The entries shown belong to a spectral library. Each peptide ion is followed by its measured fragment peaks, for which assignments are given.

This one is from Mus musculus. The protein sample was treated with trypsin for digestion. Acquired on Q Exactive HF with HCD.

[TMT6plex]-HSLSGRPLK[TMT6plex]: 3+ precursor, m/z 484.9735
102.06 50
110.07 333 imm. H
112.09 107 imm. R-NH3
115.09 81
136.08 138
155.13 47
156.12 39
158.09 66
158.14 44
159.09 59
173.15 91
175.12 224
175.16 36
176.16 68
180.08 51
182.08 35
183.15 51
186.15 64
188.16 81
197.10 43
207.79 75
230.17 999 intact tag
248.18 88
270.18 77
284.14 47
293.71 60 y3++
301.88 75
339.23 79 a1
358.23 37
367.23 163 b1
376.28 496 y1
403.20 38
425.74 46 b6-NH3++
434.25 135 b6++
452.78 160
453.24 57
454.26 182 b2
473.26 97
489.36 174 y2
528.33 45
543.85 110 y8++
548.33 105
560.29 144
567.35 77 b3
586.41 474 y3
612.38 101
628.34 34
639.88 40
647.90 62
648.39 257
649.90 214
654.38 58 b4
673.37 36
728.43 111
850.48 70 b6-NH3
869.54 64 y6-NH3
930.56 40
1066.61 37
1069.66 51 y8-NH3
1086.68 79 y8
1136.65 37
1138.65 136
1142.67 106
1144.67 100
Posterior probability: 99%

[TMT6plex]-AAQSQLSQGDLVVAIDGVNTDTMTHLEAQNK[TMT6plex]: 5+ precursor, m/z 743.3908
101.07 153 imm. Q
105.07 76
110.07 166 imm. H
136.08 214
157.13 121 AI-CO internal
171.11 63 VA internal
175.12 99
181.06 68
185.13 61 AI internal
198.09 127 QS-H2O internal
199.14 71 VV internal
201.12 221 LS internal
216.10 287 QS internal
229.12 135 DL internal
230.17 320 intact tag
239.11 65 TH internal
250.66 119
272.12 77 DGV internal
285.17 184
286.14 202 GDL internal
293.68 102
301.11 145 QGD internal
301.21 108 b1
339.20 64
349.20 106
358.20 68
371.12 93
372.24 280 b2
376.28 219 y1
385.21 88 GDLV internal
388.15 198 SQGD internal
389.27 138
414.74 146
458.26 69
490.32 311 y2
500.30 603 b3
501.23 104
534.80 103 y7++
550.80 77
569.33 156 b4-H2O
587.34 287 b4
599.31 89
604.36 98
618.38 218 y3
628.34 285
657.45 64
687.40 154 a5
689.41 382 y4
697.38 116 b5-H2O
701.37 77 y10++
715.39 999 b5
791.41 85
818.46 500 y5
828.48 483 b6
857.92 75 y13-NH3++
866.43 134 y13++
897.50 74 b7-H2O
915.51 182 b7
931.54 395 y6
944.48 75 y15++
1001.99 61 y16++
1068.60 227 y7
1169.65 134 y8
1215.62 137 b10
Posterior probability: 99%